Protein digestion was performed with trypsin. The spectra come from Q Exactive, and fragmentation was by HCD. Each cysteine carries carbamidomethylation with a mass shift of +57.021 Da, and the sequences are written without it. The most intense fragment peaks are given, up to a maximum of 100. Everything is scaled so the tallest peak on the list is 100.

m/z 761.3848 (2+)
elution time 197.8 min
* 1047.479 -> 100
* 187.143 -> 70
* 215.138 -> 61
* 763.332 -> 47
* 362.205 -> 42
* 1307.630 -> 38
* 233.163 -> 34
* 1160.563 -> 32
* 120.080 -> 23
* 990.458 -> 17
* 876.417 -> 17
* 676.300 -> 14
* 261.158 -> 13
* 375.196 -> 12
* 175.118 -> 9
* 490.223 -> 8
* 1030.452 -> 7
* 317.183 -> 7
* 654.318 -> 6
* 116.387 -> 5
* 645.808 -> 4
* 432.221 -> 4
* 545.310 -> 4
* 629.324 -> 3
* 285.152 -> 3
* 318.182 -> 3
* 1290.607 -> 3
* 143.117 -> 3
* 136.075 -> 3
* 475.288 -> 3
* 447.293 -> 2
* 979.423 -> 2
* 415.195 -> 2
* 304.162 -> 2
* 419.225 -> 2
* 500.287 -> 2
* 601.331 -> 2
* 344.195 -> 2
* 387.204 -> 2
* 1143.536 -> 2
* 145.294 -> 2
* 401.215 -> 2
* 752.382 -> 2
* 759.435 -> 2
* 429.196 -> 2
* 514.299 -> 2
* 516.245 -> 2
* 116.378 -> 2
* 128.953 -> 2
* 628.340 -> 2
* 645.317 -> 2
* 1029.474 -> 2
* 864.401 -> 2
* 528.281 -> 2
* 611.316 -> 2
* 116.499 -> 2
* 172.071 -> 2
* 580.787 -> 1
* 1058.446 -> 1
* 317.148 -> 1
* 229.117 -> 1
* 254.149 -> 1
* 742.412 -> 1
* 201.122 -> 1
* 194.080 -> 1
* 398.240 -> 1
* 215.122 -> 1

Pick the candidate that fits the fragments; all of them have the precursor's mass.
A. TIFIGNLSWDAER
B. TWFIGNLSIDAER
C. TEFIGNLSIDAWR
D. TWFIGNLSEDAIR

(A)

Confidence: confident, 99%
Annotated peaks:
* 120.08 = imm(F)
* 172.07 = internal GN
* 175.12 = y1
* 187.14 = a2
* 201.12 = internal LS
* 215.14 = b2
* 233.16 = internal IF-CO
* 261.16 = internal IF
* 285.15 = internal IGN
* 304.16 = y2
* 318.18 = internal FIG
* 344.20 = b3-H2O
* 362.21 = b3
* 375.20 = y3
* 387.20 = internal LSW
* 398.24 = internal IGNL
* 432.22 = internal FIGN
* 447.29 = a4
* 475.29 = b4
* 490.22 = y4
* 514.30 = b5-H2O
* 580.79 = y10++
* 628.34 = b6-H2O
* 629.32 = b6-NH3
* 645.32 = y11-H2O++
* 645.81 = y11-NH3++
* 654.32 = y11++
* 676.30 = y5
* 742.41 = b7-NH3
* 752.38 = p-H2O++
* 759.44 = b7
* 763.33 = y6
* 876.42 = y7
* 990.46 = y8
* 1029.47 = y9-H2O
* 1030.45 = y9-NH3
* 1047.48 = y9
* 1143.54 = y10-NH3
* 1160.56 = y10
* 1290.61 = y11-NH3
* 1307.63 = y11